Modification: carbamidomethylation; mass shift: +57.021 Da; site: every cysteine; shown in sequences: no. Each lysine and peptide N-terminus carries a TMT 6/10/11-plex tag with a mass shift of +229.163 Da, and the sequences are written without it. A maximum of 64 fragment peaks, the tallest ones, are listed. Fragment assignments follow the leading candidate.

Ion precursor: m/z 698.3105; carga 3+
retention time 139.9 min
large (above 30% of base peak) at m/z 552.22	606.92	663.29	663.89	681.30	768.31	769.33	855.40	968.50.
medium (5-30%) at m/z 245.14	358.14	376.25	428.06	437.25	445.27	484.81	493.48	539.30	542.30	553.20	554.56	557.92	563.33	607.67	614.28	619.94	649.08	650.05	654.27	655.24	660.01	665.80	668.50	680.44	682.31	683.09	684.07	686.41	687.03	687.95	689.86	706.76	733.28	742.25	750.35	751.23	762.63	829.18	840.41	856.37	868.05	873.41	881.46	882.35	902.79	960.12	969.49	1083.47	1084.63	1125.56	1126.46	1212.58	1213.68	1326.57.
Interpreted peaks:
ion	m/z
y3+ +FDR	437.25
y4+ +D	552.22
y5+ +E	681.30
y6+ +S	768.31
y7+ +L	881.46
y9+ +DE	1125.56
y9++	563.33
y10++ +I	619.94
b4+	742.25
b5+ +L	855.40
b6+ +I	968.50
b6++	484.81
b7+ +D	1083.47
b7++	542.30
b8+ +E	1212.58
b8++	606.92
b9++ +L	663.29
b10++ +S	706.76
b12++ +ED	829.18
b13++ +F	902.79
b14++ +D	960.12
y6-H2O+	750.35
b7-H3PO4++	493.48
b8-H3PO4++	557.92
b9-H3PO4++	614.28
b9-H2O++	654.27
b11-H2O++	762.63
precursor-H3PO4+++	665.80
y4+ isotope	553.20
y5+ isotope	682.31
y6+ isotope	769.33
b5+ isotope	856.37
y7+ isotope	882.35
b6+ isotope	969.49
b7+ isotope	1084.63
y9+ isotope	1126.46
b8+ isotope	1213.68
Candidate: SES(+79.97)ELIDELSEDFDR, 70%; else S(+79.97)ESELIDELSEDFDR, 25%
The site of the modification is ambiguous.

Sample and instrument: Origin (species): Homo sapiens. Conditions of this sample: fraction: 2. The proteins underwent trypsin digestion. Fragmentation by CID; spectra measured on Orbitrap Fusion Lumos. Fragment m/z values are accurate only to about 0.5.